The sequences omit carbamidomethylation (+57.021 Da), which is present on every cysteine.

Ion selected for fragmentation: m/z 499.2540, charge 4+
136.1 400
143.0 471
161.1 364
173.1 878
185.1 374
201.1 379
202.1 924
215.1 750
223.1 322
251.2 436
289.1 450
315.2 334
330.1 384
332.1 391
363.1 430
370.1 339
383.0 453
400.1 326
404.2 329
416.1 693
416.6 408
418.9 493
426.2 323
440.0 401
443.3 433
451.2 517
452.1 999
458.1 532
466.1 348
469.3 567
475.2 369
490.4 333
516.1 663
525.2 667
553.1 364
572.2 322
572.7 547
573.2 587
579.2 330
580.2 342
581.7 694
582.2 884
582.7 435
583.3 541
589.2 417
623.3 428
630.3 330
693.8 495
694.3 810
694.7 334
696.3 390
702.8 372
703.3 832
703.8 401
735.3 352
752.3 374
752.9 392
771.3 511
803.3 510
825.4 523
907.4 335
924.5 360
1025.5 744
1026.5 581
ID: SNTSTVEIHTVEINHQGK [99%]
Backbone bonds with an ion: 11 of 17; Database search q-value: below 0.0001; Source protein: Ferredoxin (2Fe-2S) (Tery_4539, Q10W55); Protein's organism: Trichodesmium erythraeum; Observed mass: 1992.987 Da; Residues the ladder does not order: S1-N2, T3-T5, E7-I8, Q16-K18
Identified fragments:
- 332.1: y3
- 469.3: y4
- 583.3: y5
- 696.3: y6
- 825.4: y7
- 924.5: y8
- 1025.5: y9
- 581.7: y10^2+
- 702.8: y12^2+
- 752.3: y13^2+
- 202.1: b2
- 451.2: y4-H2O
- 1026.5: y9 isotope

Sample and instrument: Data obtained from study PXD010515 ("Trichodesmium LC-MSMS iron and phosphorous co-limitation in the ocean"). The sample originates from Trichodesmium erythraeum IMS101. The sample: strain: IMS101. Protease for the digest: trypsin. Spectra were acquired on Orbitrap Fusion. Fragment m/z values are accurate only to about 0.5.